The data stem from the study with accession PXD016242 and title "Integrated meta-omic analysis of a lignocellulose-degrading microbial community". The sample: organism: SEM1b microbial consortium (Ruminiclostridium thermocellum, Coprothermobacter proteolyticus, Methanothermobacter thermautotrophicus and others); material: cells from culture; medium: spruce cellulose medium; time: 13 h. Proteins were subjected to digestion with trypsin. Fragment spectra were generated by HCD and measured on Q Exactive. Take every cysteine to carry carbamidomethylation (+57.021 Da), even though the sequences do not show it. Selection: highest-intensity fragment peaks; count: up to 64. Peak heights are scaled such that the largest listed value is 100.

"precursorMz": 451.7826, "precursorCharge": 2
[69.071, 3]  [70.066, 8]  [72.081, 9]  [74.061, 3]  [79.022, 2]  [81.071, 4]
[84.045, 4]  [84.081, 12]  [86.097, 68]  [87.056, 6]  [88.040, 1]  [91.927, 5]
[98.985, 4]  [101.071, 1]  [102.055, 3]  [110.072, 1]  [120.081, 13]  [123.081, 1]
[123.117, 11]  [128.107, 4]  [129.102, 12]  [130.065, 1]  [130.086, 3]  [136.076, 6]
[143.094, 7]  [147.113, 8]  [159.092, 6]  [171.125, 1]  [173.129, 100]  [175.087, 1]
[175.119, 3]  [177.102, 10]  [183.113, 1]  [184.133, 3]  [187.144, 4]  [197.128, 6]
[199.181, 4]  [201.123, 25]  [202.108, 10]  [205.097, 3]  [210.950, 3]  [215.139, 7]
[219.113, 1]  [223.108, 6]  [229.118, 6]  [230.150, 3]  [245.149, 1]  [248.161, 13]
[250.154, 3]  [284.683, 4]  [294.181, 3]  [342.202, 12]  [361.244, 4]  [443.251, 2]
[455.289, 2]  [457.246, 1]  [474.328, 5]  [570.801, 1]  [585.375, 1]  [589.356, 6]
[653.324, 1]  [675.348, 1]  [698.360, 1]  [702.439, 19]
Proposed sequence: SILDLITK (50%); else SILDIITK (50%)
Mass alone cannot separate the I and L versions.
Observed mass: 901.551 Da
Identified fragments, assuming the first:
147.113: y1
248.161: y2
361.244: y3
474.328: y4
589.356: y5
702.439: y6
201.123: b2
129.102: y1-H2O
130.086: y1-NH3
230.150: y2-H2O
183.113: b2-H2O
173.129: a2
187.144: int. IT-CO
197.128: int. IT-H2O
215.139: int. IT
229.118: int. LD
342.202: int. ILD
443.251: int. DLIT
455.289: int. ILDL
74.061: immonium T
84.081: immonium K-NH3
86.097: immonium L/I
88.040: immonium D